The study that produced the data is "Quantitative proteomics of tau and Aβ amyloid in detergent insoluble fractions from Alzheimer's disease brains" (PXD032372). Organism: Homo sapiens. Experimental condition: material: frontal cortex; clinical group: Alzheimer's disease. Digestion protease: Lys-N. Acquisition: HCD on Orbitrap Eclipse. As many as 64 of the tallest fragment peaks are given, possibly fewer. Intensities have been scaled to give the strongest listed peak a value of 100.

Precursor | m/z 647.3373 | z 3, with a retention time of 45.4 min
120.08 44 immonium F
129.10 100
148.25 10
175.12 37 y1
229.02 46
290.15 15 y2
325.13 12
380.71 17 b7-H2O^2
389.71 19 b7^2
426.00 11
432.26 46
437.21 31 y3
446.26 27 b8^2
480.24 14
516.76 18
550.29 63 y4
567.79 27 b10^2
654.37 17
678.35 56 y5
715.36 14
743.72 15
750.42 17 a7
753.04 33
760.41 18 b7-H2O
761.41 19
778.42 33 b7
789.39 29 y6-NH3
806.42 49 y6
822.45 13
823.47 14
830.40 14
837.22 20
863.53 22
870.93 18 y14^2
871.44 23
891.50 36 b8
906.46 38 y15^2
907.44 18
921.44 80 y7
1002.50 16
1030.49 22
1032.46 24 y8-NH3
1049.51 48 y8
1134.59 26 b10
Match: KAFRSSTIQDQQLFDR
Chance of being right: 99%
Alternatives: nothing close
Theoretical neutral mass: 1938.9912 Da
Share of listed intensity explained: 59%
Backbone bonds with an ion: 11 of 15
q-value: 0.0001
From protein: Actin-binding protein WASF1 (WASF1, Q92558)
Organism: Homo sapiens
Neutral mass: 1938.990 Da